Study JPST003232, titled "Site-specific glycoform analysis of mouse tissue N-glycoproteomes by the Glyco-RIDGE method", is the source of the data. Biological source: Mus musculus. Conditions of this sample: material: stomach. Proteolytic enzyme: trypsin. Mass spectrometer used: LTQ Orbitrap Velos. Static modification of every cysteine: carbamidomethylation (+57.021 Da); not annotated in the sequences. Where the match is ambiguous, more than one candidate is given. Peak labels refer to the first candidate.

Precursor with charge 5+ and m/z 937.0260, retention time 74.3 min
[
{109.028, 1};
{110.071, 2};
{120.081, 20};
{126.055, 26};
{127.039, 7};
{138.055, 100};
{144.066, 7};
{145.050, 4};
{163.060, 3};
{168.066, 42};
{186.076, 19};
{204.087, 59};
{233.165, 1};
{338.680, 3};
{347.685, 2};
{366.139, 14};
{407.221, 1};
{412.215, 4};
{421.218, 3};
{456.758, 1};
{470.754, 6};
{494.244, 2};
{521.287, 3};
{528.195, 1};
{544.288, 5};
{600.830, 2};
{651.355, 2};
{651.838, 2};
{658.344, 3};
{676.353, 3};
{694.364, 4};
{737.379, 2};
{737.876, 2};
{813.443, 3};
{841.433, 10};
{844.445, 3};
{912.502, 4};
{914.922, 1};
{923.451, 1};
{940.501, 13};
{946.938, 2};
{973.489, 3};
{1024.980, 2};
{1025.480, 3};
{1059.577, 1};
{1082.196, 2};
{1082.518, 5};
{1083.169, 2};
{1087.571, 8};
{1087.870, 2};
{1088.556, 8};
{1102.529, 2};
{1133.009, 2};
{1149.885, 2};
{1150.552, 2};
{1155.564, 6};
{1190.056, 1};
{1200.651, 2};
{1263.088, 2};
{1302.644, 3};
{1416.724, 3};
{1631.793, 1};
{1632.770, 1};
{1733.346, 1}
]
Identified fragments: 521.287 [y4]; 658.344 [y5]; 844.445 [y7]; 973.489 [y8]; 1102.529 [y9]; 1302.644 [y11]; 923.451 [y17^2+]; 494.244 [b4]; 694.364 [b6]; 347.685 [b6^2+]; 841.433 [b7]; 421.218 [b7^2+]; 940.501 [b8]; 470.754 [b8^2+]; 1087.571 [b9]; 544.288 [b9^2+]; 1200.651 [b10]; 600.830 [b10^2+]; 651.355 [b11^2+]; 1416.724 [b12]; 737.379 [b13^2+]; 914.922 [y17-NH3^2+]; 676.353 [b6-H2O]; 338.680 [b6-H2O^2+]; 412.215 [b7-H2O^2+]; 813.443 [a7]; 912.502 [a8]; 1059.577 [a9]; 138.055 [ox HexNAc fragment]; 144.066 [ox HexNAc fragment]; 168.066 [ox HexNAc-2H2O]; 186.076 [ox HexNAc-H2O]; 204.087 [ox HexNAc]; 366.139 [ox HexHexNAc]; 528.195 [ox Hex2HexNAc]; 1087.870 [Y0^3+]; 1155.564 [Y1^3+]; 110.071 [imm H]; 120.081 [imm F]; 737.876 [b13^2+ M+1]
Interpretation: RHAELSFVFLTDGVTGN(HexNAc3Hex5)DSLEESVHSMRK
Estimated probability: 0.90
Modifications: an N-glycan of composition HexNAc3Hex5 on N17 | Chemical formula: C194H310N44O87S | Monoisotopic mass: 4680.0907 Da | Explained intensity: 82% | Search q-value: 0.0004 | From protein: Collagen alpha-2(VI) chain (Col6a2, Q02788) | Taxon: Mus musculus | Observed mass: 4680.094 Da | Order not fixed by the main ion series: R1-E4, L5-S6, V14-D18, S19-L20, S23-V24, S26-K29